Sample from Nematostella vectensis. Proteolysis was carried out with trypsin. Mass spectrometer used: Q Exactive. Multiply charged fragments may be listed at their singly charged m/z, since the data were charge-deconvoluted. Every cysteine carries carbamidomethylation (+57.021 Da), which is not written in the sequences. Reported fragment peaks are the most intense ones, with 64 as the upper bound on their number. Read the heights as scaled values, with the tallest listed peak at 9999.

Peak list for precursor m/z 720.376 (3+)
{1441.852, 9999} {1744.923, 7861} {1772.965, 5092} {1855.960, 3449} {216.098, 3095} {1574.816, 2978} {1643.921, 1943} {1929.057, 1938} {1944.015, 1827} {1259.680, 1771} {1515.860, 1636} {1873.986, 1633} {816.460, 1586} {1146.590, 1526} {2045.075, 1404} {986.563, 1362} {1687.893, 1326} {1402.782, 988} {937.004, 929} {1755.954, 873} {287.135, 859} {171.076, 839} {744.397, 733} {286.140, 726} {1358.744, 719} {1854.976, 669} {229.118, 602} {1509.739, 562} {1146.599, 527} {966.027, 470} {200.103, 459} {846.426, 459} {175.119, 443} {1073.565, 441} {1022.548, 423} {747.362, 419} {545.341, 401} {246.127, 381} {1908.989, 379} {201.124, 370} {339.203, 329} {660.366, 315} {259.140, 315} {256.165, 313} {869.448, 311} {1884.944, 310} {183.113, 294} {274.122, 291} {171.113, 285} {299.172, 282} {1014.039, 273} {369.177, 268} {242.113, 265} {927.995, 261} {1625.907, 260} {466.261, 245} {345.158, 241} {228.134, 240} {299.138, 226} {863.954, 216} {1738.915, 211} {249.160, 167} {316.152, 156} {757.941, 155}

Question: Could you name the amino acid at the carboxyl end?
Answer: K = lysine.

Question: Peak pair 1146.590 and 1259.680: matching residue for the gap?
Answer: Here the gap is 113.090, a match for leucine or isoleucine (L/I) with its residue mass of 113.084.

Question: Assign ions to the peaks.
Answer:
545.341 → y4
660.366 → y5 +D
816.460 → y7 +GV
986.563 → y9 +GL
1146.590 → y10 +C
1259.680 → y11 +L
1358.744 → y12 +V
744.397 → y13++ +E
1574.816 → y14 +S
1687.893 → y15 +L
1744.923 → y16 +G
937.004 → y17++ +Q
1944.015 → y18 +A
216.098 → b3 +SGA
287.135 → b4 +A
863.954 → y16-H2O++
1854.976 → y17-H2O
1855.960 → y17-NH3
927.995 → y17-H2O++
259.140 → a4
171.113 → internal GL
183.113 → internal LS-H2O
200.103 → internal AQ
201.124 → internal LS
228.134 → internal GLG
229.118 → internal EV
246.127 → internal LC-CO
274.122 → internal LC
299.172 → internal QGL
316.152 → internal SEV

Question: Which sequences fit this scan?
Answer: SGAAQGLSEVLCGLGVDRLEK
Reliability: 99%
Alternatives: nothing close

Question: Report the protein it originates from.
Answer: TOG domain-containing protein (NEMVEDRAFT_v1g168356, A7SAH1), residues 371 to 391.

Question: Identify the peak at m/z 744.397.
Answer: mz=744.397; ion=y13++; description=the last 13 residues (EVLCGLGVDRLEK), charge 2+